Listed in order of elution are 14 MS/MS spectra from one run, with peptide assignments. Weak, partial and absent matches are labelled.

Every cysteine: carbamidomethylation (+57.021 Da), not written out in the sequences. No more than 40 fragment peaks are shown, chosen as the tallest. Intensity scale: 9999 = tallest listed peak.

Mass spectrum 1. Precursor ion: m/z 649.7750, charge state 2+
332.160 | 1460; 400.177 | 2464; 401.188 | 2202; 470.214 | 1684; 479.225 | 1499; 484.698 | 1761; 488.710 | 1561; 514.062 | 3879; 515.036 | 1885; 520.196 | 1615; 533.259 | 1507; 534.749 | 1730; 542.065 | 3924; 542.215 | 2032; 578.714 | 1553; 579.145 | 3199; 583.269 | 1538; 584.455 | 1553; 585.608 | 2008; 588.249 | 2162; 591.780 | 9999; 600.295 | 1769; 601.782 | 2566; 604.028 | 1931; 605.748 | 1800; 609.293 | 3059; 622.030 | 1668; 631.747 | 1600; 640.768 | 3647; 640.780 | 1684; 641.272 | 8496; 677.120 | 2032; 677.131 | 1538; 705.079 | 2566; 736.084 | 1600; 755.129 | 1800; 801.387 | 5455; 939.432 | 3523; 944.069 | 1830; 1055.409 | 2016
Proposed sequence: ATASS[+79.9663]PTQQDGR
Confidence: 80%
Other contenders: ATAS[+79.9663]SPTQQDGR (confidence 5%)
Species: Homo sapiens
Ions assigned, taking the likeliest candidate:
400.177: b5-H3PO4
479.225: y9-H3PO4(2+)
484.698: y8(2+)
605.748: y11-NH3(2+)
640.768: parent-H2O(2+)
801.387: y7
1055.409: y9

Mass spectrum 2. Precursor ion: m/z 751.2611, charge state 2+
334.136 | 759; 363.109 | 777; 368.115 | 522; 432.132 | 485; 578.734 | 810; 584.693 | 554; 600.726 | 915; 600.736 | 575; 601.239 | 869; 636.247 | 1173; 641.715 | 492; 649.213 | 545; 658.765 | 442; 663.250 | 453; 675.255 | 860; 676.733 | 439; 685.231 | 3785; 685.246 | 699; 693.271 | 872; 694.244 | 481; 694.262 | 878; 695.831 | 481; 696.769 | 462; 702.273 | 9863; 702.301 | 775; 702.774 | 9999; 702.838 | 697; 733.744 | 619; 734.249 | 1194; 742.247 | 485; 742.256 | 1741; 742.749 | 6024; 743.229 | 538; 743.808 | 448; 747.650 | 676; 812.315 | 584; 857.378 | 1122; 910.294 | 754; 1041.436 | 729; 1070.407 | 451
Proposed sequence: STYFS[+79.9663]DEEELSD
Confidence: 45%
Other contenders: S[+79.9663]TYFSDEEELSD (confidence 5%)
Ions assigned, taking the likeliest candidate:
334.136: b3-H2O
702.273: parent-H3PO4(2+)
702.774: parent-H3PO4(2+) 13C
742.256: parent-H2O(2+)
742.749: parent-NH3(2+)
812.315: b7-H3PO4
910.294: b7
1070.407: b9-H3PO4

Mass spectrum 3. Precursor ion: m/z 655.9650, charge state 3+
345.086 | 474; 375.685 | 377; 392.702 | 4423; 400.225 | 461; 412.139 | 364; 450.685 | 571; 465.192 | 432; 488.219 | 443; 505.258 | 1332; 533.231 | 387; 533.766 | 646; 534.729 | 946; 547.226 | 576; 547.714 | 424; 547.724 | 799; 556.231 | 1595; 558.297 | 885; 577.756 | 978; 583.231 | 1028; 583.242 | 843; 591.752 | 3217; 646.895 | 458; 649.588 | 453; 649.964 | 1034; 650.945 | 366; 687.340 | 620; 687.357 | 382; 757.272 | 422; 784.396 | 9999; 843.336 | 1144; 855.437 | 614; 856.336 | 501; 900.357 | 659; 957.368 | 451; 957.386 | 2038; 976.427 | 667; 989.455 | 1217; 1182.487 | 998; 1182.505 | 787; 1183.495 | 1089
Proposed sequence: TY[+79.9663]RENVGGPGAPEGTPAGR
Confidence: 99%
Monoisotopic mass: 1964.8742 Da
Matched intensity: 75%
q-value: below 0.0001
Species: Homo sapiens
Ions assigned:
345.086: b2
392.702: y8(2+)
400.225: y4
450.685: b7(2+)
505.258: y11(2+)
533.766: y12(2+)
547.226: b10-H2O(2+)
547.714: b10-NH3(2+)
556.231: b10(2+)
558.297: y6
583.242: b11-NH3(2+)
591.752: b11(2+)
649.964: parent-H2O(3+)
687.340: y7
784.396: y8
843.336: b6
855.437: y9
900.357: b7
957.386: b8
1182.487: b11
1183.495: b11 13C

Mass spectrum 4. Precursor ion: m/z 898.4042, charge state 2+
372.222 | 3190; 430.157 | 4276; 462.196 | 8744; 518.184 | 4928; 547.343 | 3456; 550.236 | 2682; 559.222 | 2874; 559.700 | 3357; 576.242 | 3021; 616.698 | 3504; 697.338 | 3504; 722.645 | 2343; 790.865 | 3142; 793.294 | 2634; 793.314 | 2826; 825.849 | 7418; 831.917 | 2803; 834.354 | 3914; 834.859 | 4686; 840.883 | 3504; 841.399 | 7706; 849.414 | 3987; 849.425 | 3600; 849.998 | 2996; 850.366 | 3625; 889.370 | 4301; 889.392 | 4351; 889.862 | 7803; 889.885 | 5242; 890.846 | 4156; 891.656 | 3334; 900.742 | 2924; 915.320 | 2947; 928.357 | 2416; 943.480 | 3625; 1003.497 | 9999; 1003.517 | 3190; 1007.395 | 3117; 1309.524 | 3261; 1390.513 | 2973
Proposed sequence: DRENYDRGY[+79.9663]SSLLK
Confidence: 55%
Ions assigned:
547.343: y5
793.314: b6
840.883: y13(2+)
849.414: parent-H3PO4(2+)
889.392: parent-H2O(2+)
889.885: parent-NH3(2+)
1003.497: y8

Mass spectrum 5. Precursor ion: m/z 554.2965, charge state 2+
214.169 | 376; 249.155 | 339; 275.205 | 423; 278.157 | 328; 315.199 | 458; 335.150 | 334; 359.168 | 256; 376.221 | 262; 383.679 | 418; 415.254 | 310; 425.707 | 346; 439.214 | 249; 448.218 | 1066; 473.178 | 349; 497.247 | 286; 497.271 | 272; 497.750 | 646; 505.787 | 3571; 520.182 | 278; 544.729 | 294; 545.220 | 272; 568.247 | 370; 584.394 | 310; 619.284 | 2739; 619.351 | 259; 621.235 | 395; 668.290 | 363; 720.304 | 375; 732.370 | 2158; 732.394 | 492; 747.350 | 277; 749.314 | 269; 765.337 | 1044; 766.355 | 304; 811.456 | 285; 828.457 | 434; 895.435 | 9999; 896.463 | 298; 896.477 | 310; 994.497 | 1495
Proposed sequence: IVYLY[+79.9663]TKK
Confidence: 99%
Monoisotopic mass: 1106.5777 Da
Matched intensity: 59%
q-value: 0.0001
Species: Homo sapiens
Ions assigned:
275.205: y2
376.221: b3
439.214: y6-H2O(2+)
448.218: y6(2+)
473.178: int. Y[+79.9663]TK
497.750: y7(2+)
520.182: int. YLY[+79.9663]
619.284: y4
732.370: y5
895.435: y6
994.497: y7

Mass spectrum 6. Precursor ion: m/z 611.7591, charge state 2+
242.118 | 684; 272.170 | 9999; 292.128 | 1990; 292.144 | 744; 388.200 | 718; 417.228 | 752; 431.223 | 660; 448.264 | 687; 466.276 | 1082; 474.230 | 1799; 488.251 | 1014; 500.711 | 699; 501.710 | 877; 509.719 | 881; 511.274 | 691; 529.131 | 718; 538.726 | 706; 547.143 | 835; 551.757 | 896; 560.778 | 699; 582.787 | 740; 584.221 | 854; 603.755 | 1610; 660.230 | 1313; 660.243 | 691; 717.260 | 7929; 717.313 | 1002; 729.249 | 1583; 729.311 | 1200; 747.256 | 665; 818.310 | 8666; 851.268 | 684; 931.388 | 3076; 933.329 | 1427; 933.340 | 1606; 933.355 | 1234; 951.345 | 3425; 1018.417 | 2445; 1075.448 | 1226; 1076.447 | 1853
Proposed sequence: FGSLTY[+79.9663]SDPR
Confidence: 99%
Monoisotopic mass: 1221.5067 Da
Matched intensity: 65%
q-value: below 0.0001
Species: Homo sapiens
Ions assigned:
272.170: y2
292.128: b3
474.230: y4
488.251: b5-H2O
500.711: y8-H2O(2+)
509.719: y8(2+)
547.143: int. TY[+79.9663]SD
717.260: y5
818.310: y6
931.388: y7
933.340: b8-H2O
951.345: b8
1018.417: y8
1075.448: y9

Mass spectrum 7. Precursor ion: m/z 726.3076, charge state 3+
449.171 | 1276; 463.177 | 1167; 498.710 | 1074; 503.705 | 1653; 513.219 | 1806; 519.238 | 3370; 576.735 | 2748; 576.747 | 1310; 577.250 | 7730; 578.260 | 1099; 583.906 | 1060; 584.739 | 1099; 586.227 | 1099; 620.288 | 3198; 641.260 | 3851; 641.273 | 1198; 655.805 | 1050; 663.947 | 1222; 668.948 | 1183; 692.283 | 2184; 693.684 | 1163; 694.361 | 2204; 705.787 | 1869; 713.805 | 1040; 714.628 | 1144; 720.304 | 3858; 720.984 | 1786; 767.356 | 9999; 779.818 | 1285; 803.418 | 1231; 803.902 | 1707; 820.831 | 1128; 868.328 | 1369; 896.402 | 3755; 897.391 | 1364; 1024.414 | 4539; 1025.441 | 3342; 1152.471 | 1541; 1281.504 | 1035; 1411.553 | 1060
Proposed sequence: LSETHGY[+79.9663]GVQEEFTEENK
Confidence: 90%
Monoisotopic mass: 2175.8998 Da
Matched intensity: 67%
Species: Homo sapiens
Ions assigned:
463.177: b8(2+)
503.705: b9-H2O(2+)
513.219: y8(2+)
519.238: y4
576.735: b10(2+)
577.250: y9(2+)
620.288: y5
641.260: b11(2+)
705.787: b12(2+)
720.304: parent-H2O(3+)
767.356: y6
820.831: b14-H2O(2+)
868.328: b7
896.402: y7
1024.414: b9
1025.441: y8
1152.471: b10
1281.504: b11

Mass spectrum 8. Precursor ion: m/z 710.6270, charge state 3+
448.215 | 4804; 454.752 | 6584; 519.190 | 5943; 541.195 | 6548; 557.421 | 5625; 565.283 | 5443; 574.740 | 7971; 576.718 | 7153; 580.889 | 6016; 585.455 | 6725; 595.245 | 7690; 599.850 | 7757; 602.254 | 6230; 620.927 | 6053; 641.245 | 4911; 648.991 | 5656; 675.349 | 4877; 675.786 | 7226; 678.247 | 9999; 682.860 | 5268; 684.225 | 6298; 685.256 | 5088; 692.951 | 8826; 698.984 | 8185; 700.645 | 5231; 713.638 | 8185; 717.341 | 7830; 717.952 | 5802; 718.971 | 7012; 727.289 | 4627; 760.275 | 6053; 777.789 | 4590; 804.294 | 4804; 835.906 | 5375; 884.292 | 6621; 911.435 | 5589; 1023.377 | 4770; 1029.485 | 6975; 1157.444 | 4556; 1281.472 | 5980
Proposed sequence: EDHLVY[+79.9663]ADEESSNITDGR
Confidence: 90%
Monoisotopic mass: 2128.8586 Da
Matched intensity: 15%
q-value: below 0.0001
Species: Homo sapiens
Ions assigned:
448.215: y4
576.718: b9(2+)
641.245: b10(2+)
675.349: y6
760.275: y13-NH3(2+)
1023.377: b8
1281.472: b10

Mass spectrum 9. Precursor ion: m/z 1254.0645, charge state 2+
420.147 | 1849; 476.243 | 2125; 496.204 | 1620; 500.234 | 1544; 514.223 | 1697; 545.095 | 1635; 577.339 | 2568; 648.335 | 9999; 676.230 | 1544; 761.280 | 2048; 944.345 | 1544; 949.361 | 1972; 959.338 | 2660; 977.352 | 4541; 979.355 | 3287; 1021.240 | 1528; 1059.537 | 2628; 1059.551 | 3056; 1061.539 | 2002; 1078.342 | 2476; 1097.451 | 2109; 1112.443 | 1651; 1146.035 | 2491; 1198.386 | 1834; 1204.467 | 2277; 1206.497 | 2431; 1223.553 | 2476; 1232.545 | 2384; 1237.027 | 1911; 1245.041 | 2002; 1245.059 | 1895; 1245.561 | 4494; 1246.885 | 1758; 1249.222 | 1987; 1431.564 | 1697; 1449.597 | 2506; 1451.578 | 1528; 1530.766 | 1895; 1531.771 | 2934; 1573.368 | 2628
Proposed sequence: ESVTDY[+79.9663]TTPSSSLPNTVATNNTK
Confidence: 50%
Ions assigned:
476.243: y4
514.223: b5-H2O
648.335: y6
959.338: b8-H2O
977.352: b8
1059.537: y10
1146.035: y21(2+)
1245.059: parent-H2O(2+)
1245.561: parent-NH3(2+)
1530.766: y15
1531.771: y15 13C

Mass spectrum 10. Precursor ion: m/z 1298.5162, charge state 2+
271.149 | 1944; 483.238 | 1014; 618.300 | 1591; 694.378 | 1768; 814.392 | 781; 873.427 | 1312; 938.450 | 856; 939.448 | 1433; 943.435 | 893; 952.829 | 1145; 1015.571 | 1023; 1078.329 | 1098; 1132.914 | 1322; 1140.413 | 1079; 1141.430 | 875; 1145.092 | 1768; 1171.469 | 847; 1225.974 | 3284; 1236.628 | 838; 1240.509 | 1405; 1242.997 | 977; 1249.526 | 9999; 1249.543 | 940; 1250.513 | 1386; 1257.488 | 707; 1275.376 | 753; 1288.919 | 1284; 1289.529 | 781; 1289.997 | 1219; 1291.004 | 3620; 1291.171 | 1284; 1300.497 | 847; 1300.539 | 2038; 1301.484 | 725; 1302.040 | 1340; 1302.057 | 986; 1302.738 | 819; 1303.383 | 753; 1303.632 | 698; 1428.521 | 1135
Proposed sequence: NRPDYVS[+79.9663]EEEEDDEDFETAVK
Confidence: 85%
Monoisotopic mass: 2595.0174 Da
Matched intensity: 37%
Species: Homo sapiens
Ions assigned:
271.149: b2
483.238: b4
694.378: y6
814.392: b7-H3PO4
938.450: y8
943.435: b8-H3PO4
1140.413: b18(2+)
1249.526: parent-H3PO4(2+)
1289.529: parent-H2O(2+)
1289.997: parent-NH3(2+)
1428.521: b11

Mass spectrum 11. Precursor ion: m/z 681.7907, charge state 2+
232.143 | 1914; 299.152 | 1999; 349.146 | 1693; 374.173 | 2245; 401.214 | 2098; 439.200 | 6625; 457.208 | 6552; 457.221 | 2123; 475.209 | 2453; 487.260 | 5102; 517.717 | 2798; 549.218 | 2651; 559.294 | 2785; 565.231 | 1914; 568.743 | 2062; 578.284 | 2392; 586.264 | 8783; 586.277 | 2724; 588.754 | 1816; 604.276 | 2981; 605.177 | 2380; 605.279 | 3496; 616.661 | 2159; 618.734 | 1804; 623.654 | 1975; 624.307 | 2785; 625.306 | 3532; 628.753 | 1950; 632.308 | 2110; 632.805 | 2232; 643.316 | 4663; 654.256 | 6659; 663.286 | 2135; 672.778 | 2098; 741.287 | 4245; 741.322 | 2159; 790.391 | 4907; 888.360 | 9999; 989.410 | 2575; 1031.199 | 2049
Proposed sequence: EPFTFSS[+79.9663]PASGR
Confidence: 98%
Monoisotopic mass: 1361.5653 Da
Matched intensity: 45%
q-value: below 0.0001
Species: Homo sapiens
Ions assigned:
232.143: y2
374.173: b3
457.208: b4-H2O
487.260: y5
568.743: y10(2+)
604.276: b5-H2O
632.805: parent-H3PO4(2+)
643.316: y7-H3PO4
654.256: y6
672.778: parent-H2O(2+)
741.287: y7
790.391: y8-H3PO4
888.360: y8
989.410: y9

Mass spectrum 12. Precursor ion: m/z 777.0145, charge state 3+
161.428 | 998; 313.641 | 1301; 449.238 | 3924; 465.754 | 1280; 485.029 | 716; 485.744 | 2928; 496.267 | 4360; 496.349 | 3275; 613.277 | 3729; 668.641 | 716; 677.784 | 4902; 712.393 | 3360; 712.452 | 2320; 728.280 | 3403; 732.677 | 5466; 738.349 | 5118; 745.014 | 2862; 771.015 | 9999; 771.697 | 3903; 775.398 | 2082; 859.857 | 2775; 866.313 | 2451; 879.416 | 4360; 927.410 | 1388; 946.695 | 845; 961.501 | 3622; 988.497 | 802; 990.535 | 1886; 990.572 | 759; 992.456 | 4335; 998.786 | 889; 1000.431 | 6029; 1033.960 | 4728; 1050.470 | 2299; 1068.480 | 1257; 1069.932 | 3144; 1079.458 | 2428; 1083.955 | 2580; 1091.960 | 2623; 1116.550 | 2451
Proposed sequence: ETVFTKS[+79.9663]PY[+79.9663]QEFTDHLVK
Confidence: 60%
Other contenders: ETVFT[+79.9663]KSPY[+79.9663]QEFTDHLVK (confidence 10%); ETVFT[+79.9663]KS[+79.9663]PYQEFTDHLVK (confidence 5%)
Ions assigned, taking the likeliest candidate:
449.238: int. TVFT
485.744: y8-H2O(2+)
712.393: y6
771.015: parent-H2O(3+)
775.398: b7-H3PO4
859.857: b13(2+)
988.497: y8
1000.431: y15(2+)
1091.960: b17(2+)
1116.550: y9

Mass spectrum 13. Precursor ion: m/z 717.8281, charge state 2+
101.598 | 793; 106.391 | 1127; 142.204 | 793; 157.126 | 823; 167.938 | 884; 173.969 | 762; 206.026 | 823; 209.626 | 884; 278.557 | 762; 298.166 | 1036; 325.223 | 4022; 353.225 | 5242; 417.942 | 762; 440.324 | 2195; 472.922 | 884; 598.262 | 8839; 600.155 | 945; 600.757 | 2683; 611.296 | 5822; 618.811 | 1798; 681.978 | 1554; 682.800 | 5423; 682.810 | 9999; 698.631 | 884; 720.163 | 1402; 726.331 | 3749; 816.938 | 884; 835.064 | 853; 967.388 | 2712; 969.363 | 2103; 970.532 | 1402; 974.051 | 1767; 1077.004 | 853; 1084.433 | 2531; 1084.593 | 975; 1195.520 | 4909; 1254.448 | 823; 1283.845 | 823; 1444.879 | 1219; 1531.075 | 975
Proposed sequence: APAIIY[+79.9663]DCYLR
Confidence: 90%
Monoisotopic mass: 1433.6414 Da
Matched intensity: 29%
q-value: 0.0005
Species: Homo sapiens
Ions assigned:
598.262: y8(2+)
611.296: y4
726.331: y5
969.363: y6
1195.520: y8

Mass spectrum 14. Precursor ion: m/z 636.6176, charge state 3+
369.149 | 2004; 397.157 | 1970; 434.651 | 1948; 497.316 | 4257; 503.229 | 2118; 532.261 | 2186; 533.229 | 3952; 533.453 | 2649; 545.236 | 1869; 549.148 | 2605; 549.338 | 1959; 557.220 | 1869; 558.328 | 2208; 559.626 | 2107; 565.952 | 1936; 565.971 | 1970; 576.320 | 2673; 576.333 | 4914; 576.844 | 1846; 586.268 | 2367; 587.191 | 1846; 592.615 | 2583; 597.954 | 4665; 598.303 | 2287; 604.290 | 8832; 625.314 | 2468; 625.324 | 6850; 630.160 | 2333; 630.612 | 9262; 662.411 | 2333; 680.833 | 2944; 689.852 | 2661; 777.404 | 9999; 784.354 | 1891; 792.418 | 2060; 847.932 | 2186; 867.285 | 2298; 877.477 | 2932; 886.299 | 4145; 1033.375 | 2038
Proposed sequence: QS[+79.9663]SFEPEFVIS[+79.9663]PRPK
Confidence: 50%
Other contenders: QSS[+79.9663]FEPEFVIS[+79.9663]PRPK (confidence 40%)
Species: Homo sapiens
Ions assigned, taking the likeliest candidate:
497.316: y4
576.333: y10-H3PO4(2+)
625.324: y10(2+)
630.612: parent-H2O(3+)
680.833: y11-H2O(2+)
689.852: y11(2+)
777.404: y6
867.285: b7-H2O

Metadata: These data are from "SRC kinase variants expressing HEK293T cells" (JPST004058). Organism(s): Homo sapiens. The digesting enzyme was trypsin.